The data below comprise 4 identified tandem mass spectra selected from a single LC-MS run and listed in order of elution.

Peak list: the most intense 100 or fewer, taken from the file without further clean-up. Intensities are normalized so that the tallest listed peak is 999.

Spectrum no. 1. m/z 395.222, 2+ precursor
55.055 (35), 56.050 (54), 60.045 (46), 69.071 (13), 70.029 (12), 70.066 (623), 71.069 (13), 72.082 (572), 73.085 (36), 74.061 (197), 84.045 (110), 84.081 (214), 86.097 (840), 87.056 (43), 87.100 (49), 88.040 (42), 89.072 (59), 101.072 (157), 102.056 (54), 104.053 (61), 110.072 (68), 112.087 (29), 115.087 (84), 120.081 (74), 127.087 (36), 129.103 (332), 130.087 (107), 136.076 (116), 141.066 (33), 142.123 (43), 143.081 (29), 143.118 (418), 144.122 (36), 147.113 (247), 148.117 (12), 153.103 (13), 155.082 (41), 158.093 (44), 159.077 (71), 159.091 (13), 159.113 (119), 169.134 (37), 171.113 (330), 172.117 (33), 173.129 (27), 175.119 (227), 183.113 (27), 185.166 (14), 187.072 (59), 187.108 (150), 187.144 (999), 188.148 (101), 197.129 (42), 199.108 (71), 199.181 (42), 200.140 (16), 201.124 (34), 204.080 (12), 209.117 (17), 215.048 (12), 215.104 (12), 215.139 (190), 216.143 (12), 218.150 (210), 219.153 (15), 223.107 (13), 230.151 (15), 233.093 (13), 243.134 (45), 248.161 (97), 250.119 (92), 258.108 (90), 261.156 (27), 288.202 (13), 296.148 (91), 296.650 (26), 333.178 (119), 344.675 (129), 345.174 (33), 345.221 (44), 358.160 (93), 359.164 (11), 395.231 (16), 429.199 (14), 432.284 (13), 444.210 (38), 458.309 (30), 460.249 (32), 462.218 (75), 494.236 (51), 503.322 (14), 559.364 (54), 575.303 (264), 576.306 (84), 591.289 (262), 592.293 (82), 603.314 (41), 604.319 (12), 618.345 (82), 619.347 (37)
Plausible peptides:
#1 TIIEDAK, confident, 99%
Protein: MICOS complex subunit Mic60 (Immt, Q8CAQ8)
Assigned peaks:
a1	74.061
immonium E-H2O	84.045
immonium K-NH3	84.081
immonium L/I	86.097
immonium L/I isotope	87.100
immonium D	88.040
immonium E	102.056
y1-H2O	129.103
y1-NH3	130.087
y1	147.113
y1 isotope	148.117
a2	187.144
a2 isotope	188.148
b2-H2O	197.129
y2-H2O	200.140
y2-NH3	201.124
b2	215.139
b2 isotope	216.143
y2	218.150
y2 isotope	219.153
y3	333.178
int(IED)	358.160
int(IED) isotope	359.164
int(IEDA)	429.199
y4-H2O	444.210
y4	462.218
y5	575.303
y5 isotope	576.306

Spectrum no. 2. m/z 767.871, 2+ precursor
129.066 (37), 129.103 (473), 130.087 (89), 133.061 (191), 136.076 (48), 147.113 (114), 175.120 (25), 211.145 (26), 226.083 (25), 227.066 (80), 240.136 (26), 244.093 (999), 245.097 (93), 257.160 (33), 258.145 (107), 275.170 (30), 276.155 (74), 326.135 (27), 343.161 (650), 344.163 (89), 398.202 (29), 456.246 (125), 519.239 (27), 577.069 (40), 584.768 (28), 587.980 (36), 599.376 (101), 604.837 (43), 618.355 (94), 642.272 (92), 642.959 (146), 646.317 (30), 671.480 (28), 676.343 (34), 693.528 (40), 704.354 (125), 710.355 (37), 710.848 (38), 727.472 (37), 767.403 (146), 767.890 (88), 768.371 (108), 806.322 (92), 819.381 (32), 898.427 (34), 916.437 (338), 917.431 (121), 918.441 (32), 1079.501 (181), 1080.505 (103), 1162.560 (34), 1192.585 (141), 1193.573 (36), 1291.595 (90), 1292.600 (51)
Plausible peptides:
#1 DQVIYPDGKEDQK, confident, 99%
Protein: ATP-binding cassette sub-family D member 3 (Abcd3, P55096)
Assigned peaks:
y1-H2O	129.103
y1-NH3	130.087
immonium Y	136.076
y1	147.113
b2-H2O	226.083
b2-NH3	227.066
b2	244.093
b2 isotope	245.097
y2-H2O	257.160
y2-NH3	258.145
y2	275.170
b3-NH3	326.135
b3	343.161
b3 isotope	344.163
int(PDGK)	398.202
b4	456.246
y4	519.239
int(PDGKED)	642.272
y6	704.354
y12 2+	710.355
y7	819.381
y8-H2O	898.427
y8	916.437
y9	1079.501
y9 isotope	1080.505
y10	1192.585

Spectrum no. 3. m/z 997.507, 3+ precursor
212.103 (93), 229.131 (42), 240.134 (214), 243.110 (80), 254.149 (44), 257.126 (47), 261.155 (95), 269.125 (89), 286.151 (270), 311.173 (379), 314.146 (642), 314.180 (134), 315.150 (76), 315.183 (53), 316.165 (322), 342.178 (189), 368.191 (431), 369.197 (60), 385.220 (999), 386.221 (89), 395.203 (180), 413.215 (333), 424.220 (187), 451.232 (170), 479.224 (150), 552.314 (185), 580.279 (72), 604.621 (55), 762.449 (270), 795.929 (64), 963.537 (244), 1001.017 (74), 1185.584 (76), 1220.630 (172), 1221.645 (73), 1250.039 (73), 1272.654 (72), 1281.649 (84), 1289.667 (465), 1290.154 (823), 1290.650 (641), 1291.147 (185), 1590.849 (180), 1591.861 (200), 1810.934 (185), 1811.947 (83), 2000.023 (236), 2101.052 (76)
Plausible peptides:
#1 AGGAGVPAFYTSTGYGTLVQEGGSPIKYNK, probable, 90%
Protein: Succinyl-CoA:3-ketoacid coenzyme A transferase 1, mitochondrial (Oxct1, Q9D0K2)
Assigned peaks:
a4	229.131
int(GGAG)	243.110
int(GVP)	254.149
b4	257.126
y2	261.155
a5	286.151
b5	314.146
b5 isotope	315.150
int(PAF)	316.165
a6	385.220
a6 isotope	386.221
b6-H2O	395.203
b6	413.215
y3	424.220
y4	552.314
int(PAFYT)	580.279
y6	762.449
y15 2+	795.929
y11	1220.630
y15	1590.849
y15 isotope	1591.861
y17	1810.934
y17 isotope	1811.947

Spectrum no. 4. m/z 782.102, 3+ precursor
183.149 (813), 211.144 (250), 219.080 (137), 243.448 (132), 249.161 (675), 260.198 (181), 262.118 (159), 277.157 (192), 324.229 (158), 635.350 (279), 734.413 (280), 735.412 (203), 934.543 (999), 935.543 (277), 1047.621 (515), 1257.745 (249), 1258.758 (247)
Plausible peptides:
#1 YLFNFIAAM[Oxidation]PLISLVNNFLK, probable, 90%
Protein: ATP-binding cassette sub-family D member 3 (Abcd3, P55096)
Assigned peaks:
int(PL-CO)	183.149
int(PL)	211.144
int(AM[Oxidation])	219.080
a2	249.161
y2	260.198
int(FN)	262.118
b2	277.157
int(PLI)	324.229
y5	635.350
y6	734.413
y6 isotope	735.412
y8	934.543
y8 isotope	935.543
y9	1047.621
y11	1257.745
y11 isotope	1258.758

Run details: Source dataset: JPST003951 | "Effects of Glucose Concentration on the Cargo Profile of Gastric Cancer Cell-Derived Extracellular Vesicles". This one is from Mus musculus. Conditions of this sample: strain: GAN-KP gastric cancer cells; material: extracellular vesicles from conditioned medium. enzyme=trypsin. Run on Q Exactive.